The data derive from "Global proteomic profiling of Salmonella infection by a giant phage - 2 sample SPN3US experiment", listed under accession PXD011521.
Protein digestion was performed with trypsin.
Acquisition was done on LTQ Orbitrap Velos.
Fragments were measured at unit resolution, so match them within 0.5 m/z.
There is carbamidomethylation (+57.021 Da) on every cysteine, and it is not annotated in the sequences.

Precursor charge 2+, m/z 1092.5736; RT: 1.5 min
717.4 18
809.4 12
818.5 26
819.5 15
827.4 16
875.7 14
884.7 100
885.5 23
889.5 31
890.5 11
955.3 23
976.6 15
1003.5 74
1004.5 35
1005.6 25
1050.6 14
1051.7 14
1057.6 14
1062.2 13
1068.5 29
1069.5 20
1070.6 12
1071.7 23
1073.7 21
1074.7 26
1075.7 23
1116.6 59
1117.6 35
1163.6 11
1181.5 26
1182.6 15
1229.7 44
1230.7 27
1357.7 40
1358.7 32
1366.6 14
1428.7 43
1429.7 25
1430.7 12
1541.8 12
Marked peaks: 717.4: y(7) | 809.4: b(8)-H2O | 818.5: y(8) | 819.5: y(8)+i | 827.4: b(8) | 884.7: y(17)²⁺ | 889.5: y(9) | 890.5: y(9)+i | 955.3: b(9) | 1003.5: y(10) | 1004.5: y(10)+i | 1068.5: b(10) | 1069.5: b(10)+i | 1116.6: y(11) | 1117.6: y(11)+i | 1163.6: b(11)-H2O | 1181.5: b(11) | 1182.6: b(11)+i | 1229.7: y(12) | 1230.7: y(12)+i | 1357.7: y(13) | 1358.7: y(13)+i | 1366.6: b(13) | 1428.7: y(14) | 1429.7: y(14)+i | 1541.8: y(15)
Ranking: {"AESEPELAQLLNATSVEAIAK": "high, 99%"}
Modified residues: none; Elemental formula: C94H158N24O35; Precursor error: +0.2 ppm; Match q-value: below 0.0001; Order not fixed by the main ion series: A1-E4, P5-E6, S15-K21